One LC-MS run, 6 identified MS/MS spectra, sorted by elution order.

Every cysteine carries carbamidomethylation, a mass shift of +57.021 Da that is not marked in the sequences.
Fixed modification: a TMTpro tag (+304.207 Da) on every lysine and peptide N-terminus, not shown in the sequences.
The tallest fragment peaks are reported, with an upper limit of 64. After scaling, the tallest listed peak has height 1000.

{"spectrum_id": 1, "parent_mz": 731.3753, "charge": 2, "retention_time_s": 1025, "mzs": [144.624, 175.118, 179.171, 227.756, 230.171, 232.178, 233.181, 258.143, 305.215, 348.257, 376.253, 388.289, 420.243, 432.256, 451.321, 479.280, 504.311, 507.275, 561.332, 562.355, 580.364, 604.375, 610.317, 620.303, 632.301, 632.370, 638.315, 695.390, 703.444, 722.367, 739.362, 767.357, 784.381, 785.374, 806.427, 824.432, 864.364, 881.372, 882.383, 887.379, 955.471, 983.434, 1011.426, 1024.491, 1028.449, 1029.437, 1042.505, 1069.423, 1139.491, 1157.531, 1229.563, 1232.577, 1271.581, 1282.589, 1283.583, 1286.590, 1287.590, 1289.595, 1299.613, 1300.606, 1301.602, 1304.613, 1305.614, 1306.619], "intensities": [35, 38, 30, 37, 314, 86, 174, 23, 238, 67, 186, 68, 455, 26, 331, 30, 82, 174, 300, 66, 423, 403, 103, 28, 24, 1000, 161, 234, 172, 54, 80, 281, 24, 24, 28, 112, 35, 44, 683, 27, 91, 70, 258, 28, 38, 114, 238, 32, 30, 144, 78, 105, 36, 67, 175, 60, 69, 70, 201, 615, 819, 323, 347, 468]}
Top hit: DSMEDEK
Estimated confidence: high, 99%
Molecular formula: C48[13C]14H102N10[15N]4O23S
Protein: Phospholipase DDHD1 (DDHD1, Q8NEL9)
Residues: 779-785
Stretches of unproven order: none
Labelled peaks: 882.383 b5; 420.243 b1; 580.364 y2; 451.321 y1; 767.357 b4; 1011.426 b6; 1042.505 y6; 305.215 whole tag; 695.390 y3; 507.275 b2; 638.315 b3; 824.432 y4; 610.317 a3; 955.471 y5; 739.362 a4; 983.434 a6; 562.355 y2-H2O; 722.367 parent-H2O^2; 479.280 a2; 1024.491 y6-H2O; 620.303 b3-H2O; 806.427 y4-H2O

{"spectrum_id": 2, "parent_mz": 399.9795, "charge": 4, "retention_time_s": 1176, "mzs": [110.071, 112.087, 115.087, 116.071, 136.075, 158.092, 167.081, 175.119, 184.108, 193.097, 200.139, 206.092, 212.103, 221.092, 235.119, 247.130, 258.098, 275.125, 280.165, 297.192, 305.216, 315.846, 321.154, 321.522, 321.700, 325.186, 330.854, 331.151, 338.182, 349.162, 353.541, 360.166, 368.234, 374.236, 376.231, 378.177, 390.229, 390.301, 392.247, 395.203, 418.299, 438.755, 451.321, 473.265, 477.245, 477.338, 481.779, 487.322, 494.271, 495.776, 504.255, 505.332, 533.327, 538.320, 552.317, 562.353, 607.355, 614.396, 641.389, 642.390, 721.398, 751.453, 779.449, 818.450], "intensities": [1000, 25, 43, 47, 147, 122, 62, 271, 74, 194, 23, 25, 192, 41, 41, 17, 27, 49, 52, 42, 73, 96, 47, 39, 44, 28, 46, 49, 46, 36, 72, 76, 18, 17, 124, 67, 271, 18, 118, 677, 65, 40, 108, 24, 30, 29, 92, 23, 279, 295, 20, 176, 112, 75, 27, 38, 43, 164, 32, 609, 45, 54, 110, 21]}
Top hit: SLHHPNIVGYR
Estimated confidence: high, 99%
Molecular formula: C66[13C]7H114N20[15N]2O18
Protein: Lymphokine-activated killer T-cell-originated protein kinase (PBK, Q96KB5)
Residues: 91-101
Stretches of unproven order: none
Labelled peaks: 110.071 immonium H; 395.203 y3; 642.390 b3; 495.776 b6^2; 494.271 y4; 175.119 y1; 390.229 b4^2; 193.097 internal GY-CO; 212.103 internal PN; 505.332 b2; 614.396 a3; 136.075 immonium Y; 158.092 y1-NH3; 392.247 b1; 779.449 b4; 184.108 internal PN-CO; 305.216 whole tag; 378.177 y3-NH3; 751.453 a4; 275.125 internal HH; 321.154 y2-NH3; 330.854 b6^3; 338.182 y2; 721.398 y6; 321.700 b3^2; 607.355 y5; 221.092 internal GY; 235.119 internal HP; 438.755 b5^2; 349.162 internal HPN; 477.245 y4-NH3; 477.338 a2; 325.186 internal PNI; 552.317 b7^2; 112.087 immonium R-NH3; 487.322 b2-H2O; 818.450 y7; 247.130 internal HH-CO

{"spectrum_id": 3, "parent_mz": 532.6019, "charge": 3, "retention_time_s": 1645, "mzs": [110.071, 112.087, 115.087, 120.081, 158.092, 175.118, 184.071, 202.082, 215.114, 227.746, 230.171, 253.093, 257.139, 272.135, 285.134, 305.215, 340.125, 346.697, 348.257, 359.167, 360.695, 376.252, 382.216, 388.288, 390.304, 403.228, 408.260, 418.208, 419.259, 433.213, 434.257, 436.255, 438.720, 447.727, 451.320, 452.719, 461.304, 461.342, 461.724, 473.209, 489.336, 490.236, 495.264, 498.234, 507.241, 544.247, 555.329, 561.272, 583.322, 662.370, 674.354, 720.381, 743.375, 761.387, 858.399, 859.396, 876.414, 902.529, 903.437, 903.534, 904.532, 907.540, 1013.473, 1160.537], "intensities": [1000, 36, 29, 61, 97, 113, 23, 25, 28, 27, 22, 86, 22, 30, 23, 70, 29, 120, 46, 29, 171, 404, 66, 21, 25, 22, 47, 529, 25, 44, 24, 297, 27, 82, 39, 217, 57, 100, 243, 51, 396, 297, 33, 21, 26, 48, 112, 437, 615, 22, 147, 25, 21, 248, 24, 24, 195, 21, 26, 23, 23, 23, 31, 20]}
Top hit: MFHDSLAGGSGGR
Estimated confidence: high, 99%
Molecular formula: C61[13C]7H107N19[15N]2O21S
Protein: Integrator complex subunit 5 (INTS5, Q6P9B9)
Residues: 316-328
Stretches of unproven order: G9-G12
Labelled peaks: 110.071 immonium H; 583.322 b2; 418.208 b4^2; 561.272 y7; 436.255 b1; 490.236 y6; 761.387 y9; 461.724 b5^2; 452.719 b5-H2O^2; 876.414 y10; 360.695 b3^2; 674.354 y8; 175.118 y1; 555.329 a2; 158.092 y1-NH3; 253.093 internal HD; 305.215 whole tag; 120.081 immonium F; 473.209 y6-NH3; 544.247 y7-NH3; 408.260 a1; 433.213 y5; 112.087 immonium R-NH3; 1013.473 y11; 272.135 y3-NH3; 340.125 internal HDS; 359.167 y4-NH3; 215.114 y2-NH3; 507.241 y11^2; 202.082 internal GGS; 720.381 b3; 859.396 y10-NH3; 858.399 y10-H2O; 184.071 internal GGS-H2O; 285.134 internal FH; 257.139 internal FH-CO; 743.375 y9-H2O; 498.234 y11-H2O^2; 1160.537 y12

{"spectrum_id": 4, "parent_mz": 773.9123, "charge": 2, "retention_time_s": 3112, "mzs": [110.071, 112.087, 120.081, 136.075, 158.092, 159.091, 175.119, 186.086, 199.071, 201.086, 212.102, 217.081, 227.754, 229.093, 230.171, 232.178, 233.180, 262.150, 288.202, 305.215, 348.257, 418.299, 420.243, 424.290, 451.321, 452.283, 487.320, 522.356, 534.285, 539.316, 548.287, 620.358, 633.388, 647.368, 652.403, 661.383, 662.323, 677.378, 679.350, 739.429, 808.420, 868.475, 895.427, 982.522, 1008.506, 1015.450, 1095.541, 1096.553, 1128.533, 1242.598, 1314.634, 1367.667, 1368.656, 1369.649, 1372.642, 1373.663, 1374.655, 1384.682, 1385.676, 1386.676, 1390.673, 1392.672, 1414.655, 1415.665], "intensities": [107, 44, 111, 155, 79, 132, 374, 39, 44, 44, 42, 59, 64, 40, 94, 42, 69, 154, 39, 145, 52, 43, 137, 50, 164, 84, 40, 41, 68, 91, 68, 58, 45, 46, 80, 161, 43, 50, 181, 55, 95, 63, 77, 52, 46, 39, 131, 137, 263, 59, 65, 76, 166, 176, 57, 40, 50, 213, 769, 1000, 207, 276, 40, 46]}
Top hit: FSISENNYIR
Estimated confidence: high, 99%
Molecular formula: C63[13C]7H108N16[15N]2O21
Protein: Putative pre-mRNA-splicing factor ATP-dependent RNA helicase DHX32 (DHX32, Q7L7V1)
Residues: 670-679
Stretches of unproven order: none
Labelled peaks: 175.119 y1; 679.350 y5; 136.075 immonium Y; 305.215 whole tag; 1096.553 b7; 1095.541 y9; 120.081 immonium F; 539.316 b2; 452.283 b1; 652.403 b3; 158.092 y1-NH3; 895.427 y7; 548.287 y4-NH3; 868.475 b5; 1242.598 b8-NH3; 739.429 b4; 982.522 b6; 424.290 a1; 1008.506 y8; 112.087 immonium R-NH3; 662.323 y5-NH3; 288.202 y2

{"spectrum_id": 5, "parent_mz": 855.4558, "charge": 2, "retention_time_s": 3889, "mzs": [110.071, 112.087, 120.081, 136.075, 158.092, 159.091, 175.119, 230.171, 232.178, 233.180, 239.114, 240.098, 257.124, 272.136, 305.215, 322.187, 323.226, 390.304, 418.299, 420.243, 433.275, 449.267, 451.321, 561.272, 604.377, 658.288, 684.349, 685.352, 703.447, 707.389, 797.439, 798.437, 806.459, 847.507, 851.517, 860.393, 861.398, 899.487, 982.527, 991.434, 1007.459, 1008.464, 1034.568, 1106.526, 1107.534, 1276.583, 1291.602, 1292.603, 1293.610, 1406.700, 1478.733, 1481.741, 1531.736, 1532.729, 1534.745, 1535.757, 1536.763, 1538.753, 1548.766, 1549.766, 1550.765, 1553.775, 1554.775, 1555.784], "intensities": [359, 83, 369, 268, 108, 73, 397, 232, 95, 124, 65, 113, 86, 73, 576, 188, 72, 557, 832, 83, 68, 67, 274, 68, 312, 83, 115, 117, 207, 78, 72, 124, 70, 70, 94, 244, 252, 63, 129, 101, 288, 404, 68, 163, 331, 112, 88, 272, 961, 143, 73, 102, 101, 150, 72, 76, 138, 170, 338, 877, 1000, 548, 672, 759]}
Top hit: IWVFGGANQSGNR
Estimated confidence: high, 99%
Molecular formula: C70[13C]7H117N21[15N]2O21
Protein: Rab9 effector protein with kelch motifs (RABEPK, Q7Z6M1)
Residues: 101-113
Stretches of unproven order: G5-N8, Q9-N12
Labelled peaks: 418.299 b1; 305.215 whole tag; 390.304 a1; 175.119 y1; 120.081 immonium F; 604.377 b2; 1007.459 y10; 1292.603 y12; 861.398 y9 M+1; 860.393 y9; 703.447 b3; 1106.526 y11; 158.092 y1-NH3; 112.087 immonium R-NH3; 658.288 y6-NH3; 272.136 y2-NH3; 159.091 immonium W; 561.272 y5

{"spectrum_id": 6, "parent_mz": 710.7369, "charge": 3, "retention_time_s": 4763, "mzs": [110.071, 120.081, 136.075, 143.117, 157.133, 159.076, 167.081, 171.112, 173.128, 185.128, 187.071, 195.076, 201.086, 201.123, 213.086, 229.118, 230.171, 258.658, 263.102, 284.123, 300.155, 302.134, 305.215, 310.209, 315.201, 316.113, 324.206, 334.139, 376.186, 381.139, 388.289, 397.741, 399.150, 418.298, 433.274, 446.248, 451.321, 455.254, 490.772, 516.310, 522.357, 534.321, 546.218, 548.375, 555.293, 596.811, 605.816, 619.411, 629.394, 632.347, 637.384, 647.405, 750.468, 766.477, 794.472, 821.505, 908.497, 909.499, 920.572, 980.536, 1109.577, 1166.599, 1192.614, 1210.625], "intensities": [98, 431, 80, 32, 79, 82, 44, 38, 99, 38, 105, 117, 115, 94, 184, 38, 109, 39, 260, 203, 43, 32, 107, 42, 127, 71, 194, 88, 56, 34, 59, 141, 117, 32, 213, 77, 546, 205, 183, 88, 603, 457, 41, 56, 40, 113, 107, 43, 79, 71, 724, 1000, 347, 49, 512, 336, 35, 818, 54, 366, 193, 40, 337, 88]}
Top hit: QTLFDAETVALDAK
Estimated confidence: high, 99%
Molecular formula: C83[13C]14H158N18[15N]4O30
Protein: Centromere-associated protein E (CENPE, Q02224)
Residues: 625-638
Stretches of unproven order: none
Labelled peaks: 647.405 b3; 909.499 b5; 637.384 y3; 522.357 y2; 451.321 y1; 794.472 b4; 534.321 b2; 120.081 immonium F; 980.536 b6; 750.468 y4; 1192.614 b8-H2O; 821.505 y5; 263.102 internal FD; 433.274 b1; 284.123 internal AET-H2O; 1109.577 b7; 201.086 internal AE; 305.215 whole tag; 187.071 internal DA; 173.128 internal TV-CO; 201.123 internal TV; 334.139 internal FDA; 516.310 b2-H2O; 1210.625 b8; 159.076 internal DA-CO; 157.133 internal AL-CO; 629.394 b3-H2O; 316.113 internal DAE; 376.186 internal LFD; 920.572 y6; 766.477 a4; 300.155 internal ALD; 619.411 a3; 185.128 internal AL; 229.118 internal LD; 171.112 internal VA; 143.117 internal VA-CO; 302.134 internal AET

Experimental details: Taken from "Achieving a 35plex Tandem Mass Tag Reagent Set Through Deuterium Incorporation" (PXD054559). Sample: Homo sapiens. Experimental condition: material: cells. The digesting enzyme was trypsin. The method of fragmentation was HCD.